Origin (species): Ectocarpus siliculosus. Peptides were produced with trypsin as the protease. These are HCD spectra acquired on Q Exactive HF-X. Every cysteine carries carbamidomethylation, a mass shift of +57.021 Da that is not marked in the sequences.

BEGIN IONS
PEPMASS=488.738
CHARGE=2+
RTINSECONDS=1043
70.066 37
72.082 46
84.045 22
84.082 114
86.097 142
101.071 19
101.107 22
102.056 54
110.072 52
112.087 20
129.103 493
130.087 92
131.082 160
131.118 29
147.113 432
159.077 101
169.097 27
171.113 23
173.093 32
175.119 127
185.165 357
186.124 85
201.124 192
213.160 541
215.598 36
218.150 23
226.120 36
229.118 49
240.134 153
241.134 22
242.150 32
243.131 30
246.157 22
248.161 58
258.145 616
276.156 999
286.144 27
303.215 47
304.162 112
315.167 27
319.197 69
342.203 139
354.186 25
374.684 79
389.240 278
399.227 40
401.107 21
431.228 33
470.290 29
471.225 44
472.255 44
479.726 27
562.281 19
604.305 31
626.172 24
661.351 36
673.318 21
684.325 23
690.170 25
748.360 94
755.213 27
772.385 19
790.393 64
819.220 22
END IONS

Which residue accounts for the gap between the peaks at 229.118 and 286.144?
They sit 57.026 apart, and that matches glycine (G) (residue mass 57.021).

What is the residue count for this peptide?
Length: 9 residues.

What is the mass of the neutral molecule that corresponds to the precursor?
(m/z − 1.00728) × 2 = 975.461 Da.

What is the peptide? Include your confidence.
DLGSGKDER
Confidence: 98%

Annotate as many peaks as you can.
imm(E-H2O) = 84.05, imm(K-NH3) = 84.08, imm(L/I) = 86.10, imm(K) = 101.11, imm(E) = 102.06, imm(R-NH3) = 112.09, y1 = 175.12, a2 = 201.12, b2 = 229.12, a3 = 258.15, b3 = 286.14, y2 = 304.16, internal-LGSG = 315.17, y7²⁺ = 374.68, y8²⁺ = 431.23, y5 = 604.31, b7 = 673.32, y7 = 748.36

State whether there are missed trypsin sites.
1 skipped, after K6.

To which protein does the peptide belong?
Uncharacterized protein (Esi_0342_0034, D7FYF1), residues 169 to 177.

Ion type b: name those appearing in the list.
b2, b3 and b7.

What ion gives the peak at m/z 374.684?
m/z 374.684 corresponds to y7²⁺, i.e. the last 7 residues (GSGKDER), charge 2+.